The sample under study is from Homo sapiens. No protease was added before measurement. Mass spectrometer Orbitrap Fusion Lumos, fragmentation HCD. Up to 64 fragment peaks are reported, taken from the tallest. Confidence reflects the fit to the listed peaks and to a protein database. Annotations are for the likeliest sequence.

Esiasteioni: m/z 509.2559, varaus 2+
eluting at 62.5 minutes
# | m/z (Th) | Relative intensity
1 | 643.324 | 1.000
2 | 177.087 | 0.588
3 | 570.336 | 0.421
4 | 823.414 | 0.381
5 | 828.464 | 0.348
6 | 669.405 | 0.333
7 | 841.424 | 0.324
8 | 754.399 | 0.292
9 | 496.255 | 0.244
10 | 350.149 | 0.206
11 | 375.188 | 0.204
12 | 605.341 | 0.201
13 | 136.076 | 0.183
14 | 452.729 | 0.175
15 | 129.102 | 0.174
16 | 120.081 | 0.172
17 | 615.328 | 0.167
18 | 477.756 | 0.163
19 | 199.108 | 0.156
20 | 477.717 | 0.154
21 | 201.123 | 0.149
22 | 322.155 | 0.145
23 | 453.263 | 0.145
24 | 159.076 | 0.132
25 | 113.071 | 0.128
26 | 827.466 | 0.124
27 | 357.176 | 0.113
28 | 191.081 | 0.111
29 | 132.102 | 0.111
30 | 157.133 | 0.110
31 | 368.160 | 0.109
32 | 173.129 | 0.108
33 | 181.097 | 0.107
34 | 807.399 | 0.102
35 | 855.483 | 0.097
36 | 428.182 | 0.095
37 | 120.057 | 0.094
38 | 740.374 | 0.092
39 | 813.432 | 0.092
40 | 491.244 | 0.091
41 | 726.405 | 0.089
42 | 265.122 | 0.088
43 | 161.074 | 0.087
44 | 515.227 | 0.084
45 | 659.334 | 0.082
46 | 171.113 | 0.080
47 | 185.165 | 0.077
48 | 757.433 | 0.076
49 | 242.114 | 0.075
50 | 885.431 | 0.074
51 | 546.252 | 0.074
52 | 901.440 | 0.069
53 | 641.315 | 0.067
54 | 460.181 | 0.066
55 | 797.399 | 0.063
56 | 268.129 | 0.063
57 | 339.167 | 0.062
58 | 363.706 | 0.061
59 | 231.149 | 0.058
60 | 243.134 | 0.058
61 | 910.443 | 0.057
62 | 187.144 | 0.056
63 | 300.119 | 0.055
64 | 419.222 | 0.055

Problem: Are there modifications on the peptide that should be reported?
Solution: None to report.

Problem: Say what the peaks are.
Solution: [(177.087, "y2 +SA"), (375.188, "y4 +PT"), (496.255, "b4"), (643.324, "b5 +F"), (740.374, "b6 +P"), (841.424, "b7 +T"), (159.076, "y2-H2O"), (357.176, "y4-H2O"), (823.414, "b7-H2O"), (910.443, "b8-H2O"), (615.328, "a5"), (813.432, "a7"), (368.160, "internal GYF"), (515.227, "internal GYFF"), (120.081, "immonium F"), (136.076, "immonium Y")]

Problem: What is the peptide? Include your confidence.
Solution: KGYFFPTSA, probability 99%

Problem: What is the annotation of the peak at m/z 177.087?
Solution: It is y2 at m/z 177.087: the last 2 residues (SA), charge 1+.